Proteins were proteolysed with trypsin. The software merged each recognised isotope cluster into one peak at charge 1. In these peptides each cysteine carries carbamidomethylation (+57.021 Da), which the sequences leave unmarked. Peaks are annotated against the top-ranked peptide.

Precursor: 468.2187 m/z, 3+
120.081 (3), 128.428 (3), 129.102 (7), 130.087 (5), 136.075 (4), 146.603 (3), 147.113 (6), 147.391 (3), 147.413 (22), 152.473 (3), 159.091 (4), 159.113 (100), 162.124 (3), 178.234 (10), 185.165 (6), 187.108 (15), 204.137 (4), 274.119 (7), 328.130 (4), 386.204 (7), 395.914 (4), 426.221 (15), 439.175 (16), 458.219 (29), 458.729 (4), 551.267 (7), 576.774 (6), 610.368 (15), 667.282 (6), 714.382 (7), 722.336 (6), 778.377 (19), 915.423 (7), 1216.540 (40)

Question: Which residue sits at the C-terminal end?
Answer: That is lysine (K).

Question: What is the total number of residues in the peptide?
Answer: Peptide length = 11 residues.

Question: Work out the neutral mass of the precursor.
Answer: The neutral mass is 1401.634 Da, from (m/z − 1.00728) × 3.

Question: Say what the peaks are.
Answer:
- y1 +K, 147.11
- y6, 778.38
- y7 +H, 915.42
- y7++, 458.22
- y8++ +W, 551.27
- y9 +D, 1216.54
- b2 +SV, 187.11
- y1-H2O, 129.10
- y1-NH3, 130.09
- y3-NH3, 386.20
- y6-CH4SO, 714.38
- y7-CH4SO++, 426.22
- a2, 159.11
- internal DWH, 439.18
- W immonium, 159.09

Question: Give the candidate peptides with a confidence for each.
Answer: SVDWHEVM(ox)QQK 0.99

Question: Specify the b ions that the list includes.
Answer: b2.

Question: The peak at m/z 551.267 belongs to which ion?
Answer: The ion at m/z 551.267 is y8++, corresponding to the last 8 residues (WHEVMQQK), charge 2+.

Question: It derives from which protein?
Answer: Uncharacterized protein LOC118272067 isoform X1 (LOC118272067, A0A9R0EUK9, Spodoptera frugiperda), residues 521 to 531; number of other genes with the same peptide: 2.

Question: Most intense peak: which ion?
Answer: The ion at m/z 159.113 is a2, corresponding to the first 2 residues (SV), charge 1+, minus CO.